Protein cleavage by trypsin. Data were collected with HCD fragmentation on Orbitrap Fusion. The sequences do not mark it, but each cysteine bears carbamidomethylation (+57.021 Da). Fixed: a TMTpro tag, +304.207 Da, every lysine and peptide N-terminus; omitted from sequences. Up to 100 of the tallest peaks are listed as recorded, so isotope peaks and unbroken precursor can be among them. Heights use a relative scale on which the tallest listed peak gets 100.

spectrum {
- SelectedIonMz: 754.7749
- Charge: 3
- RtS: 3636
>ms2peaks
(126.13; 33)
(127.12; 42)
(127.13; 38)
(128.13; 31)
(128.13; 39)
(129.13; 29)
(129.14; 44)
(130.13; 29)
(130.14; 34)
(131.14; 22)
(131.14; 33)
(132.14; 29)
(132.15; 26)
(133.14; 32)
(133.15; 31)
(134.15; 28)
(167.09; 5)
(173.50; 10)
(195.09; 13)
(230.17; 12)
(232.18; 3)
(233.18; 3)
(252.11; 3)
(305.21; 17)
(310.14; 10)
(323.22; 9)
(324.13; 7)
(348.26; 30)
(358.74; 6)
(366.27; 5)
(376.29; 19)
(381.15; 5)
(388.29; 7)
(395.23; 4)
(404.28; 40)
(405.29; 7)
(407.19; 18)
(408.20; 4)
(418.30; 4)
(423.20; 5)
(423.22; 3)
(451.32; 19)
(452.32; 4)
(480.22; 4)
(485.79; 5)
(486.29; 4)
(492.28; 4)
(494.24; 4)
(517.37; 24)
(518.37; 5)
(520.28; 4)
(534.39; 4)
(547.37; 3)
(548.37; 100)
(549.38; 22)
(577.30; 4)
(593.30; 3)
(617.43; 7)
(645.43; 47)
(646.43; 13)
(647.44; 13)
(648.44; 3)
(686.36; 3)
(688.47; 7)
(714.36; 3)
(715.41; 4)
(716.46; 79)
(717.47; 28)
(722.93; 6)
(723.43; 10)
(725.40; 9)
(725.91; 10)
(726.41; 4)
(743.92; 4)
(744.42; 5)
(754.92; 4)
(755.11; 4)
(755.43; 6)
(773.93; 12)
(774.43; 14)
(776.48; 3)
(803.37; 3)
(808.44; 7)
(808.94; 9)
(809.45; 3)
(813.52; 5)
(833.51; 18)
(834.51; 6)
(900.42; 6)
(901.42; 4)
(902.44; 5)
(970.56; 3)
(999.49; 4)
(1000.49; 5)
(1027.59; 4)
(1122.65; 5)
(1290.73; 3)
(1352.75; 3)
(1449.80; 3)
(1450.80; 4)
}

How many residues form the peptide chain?
16 residues.

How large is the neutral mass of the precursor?
M = (m/z − 1.00728) × 3 = 2261.303 Da.

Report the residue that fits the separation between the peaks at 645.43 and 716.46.
Taking the difference yields 71.03, in agreement with alanine (A), residue mass 71.04.

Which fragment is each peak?
y1 +K = 451.32, y2 +P = 548.37, y3 +V = 647.44, y4 +E = 776.48, y5 +G = 833.51, y6 +H = 970.56, y6++ = 485.79, y7 +G = 1027.59, y10 +PDI = 1352.75, y11 +P = 1449.80, y11++ = 725.40, y12++ +P = 773.93, b1 +V = 404.28, b2 +L = 517.37, b3 +Q = 645.43, b4 +A = 716.46, b5 +P = 813.52, b8 +PPD = 1122.65, b11++ +IGH = 715.41, b12++ +G = 743.92, b13++ +E = 808.44, a1 = 376.29, a3 = 617.43, a4 = 688.47, int. GH-CO = 167.09, int. GH = 195.09, int. GHG = 252.11, int. PPD = 310.14, int. HGE = 324.13, int. GHGE = 381.15, int. PPPD = 407.19, int. DIGH = 423.20, int. PPDI = 423.22, int. PPPDI = 520.28, int. PPPDIG = 577.30, whole tag = 305.21, tag reporter = 126.13, tag reporter = 127.12, tag reporter = 127.13, tag reporter = 128.13, tag reporter = 128.13, tag reporter = 129.13, tag reporter = 129.14, tag reporter = 130.13, tag reporter = 130.14, tag reporter = 131.14, tag reporter = 131.14, tag reporter = 132.14, tag reporter = 132.15, tag reporter = 133.14, tag reporter = 133.15, tag reporter = 134.15, b1 isotope = 405.29, int. PPPD isotope = 408.20, y1 isotope = 452.32, y6++ isotope = 486.29, b2 isotope = 518.37, y2 isotope = 549.38, b3 isotope = 646.43, y3 isotope = 648.44, b4 isotope = 717.47, y11++ isotope = 725.91, y11++ 2nd isotope = 726.41, b12++ isotope = 744.42, y12++ isotope = 774.43, b13++ isotope = 808.94, b13++ 2nd isotope = 809.45, y5 isotope = 834.51, y11 isotope = 1450.80

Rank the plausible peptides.
VLQAPPPDIGHGEVPK [99%]

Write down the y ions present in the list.
y1, y2, y3, y4, y5, y6, y7, y10, y11 and y12.

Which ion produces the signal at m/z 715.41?
m/z 715.41 is assigned as b11++, that is, the first 11 residues (VLQAPPPDIGH), charge 2+.

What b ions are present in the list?
b1, b2, b3, b4, b5, b8, b11, b12 and b13.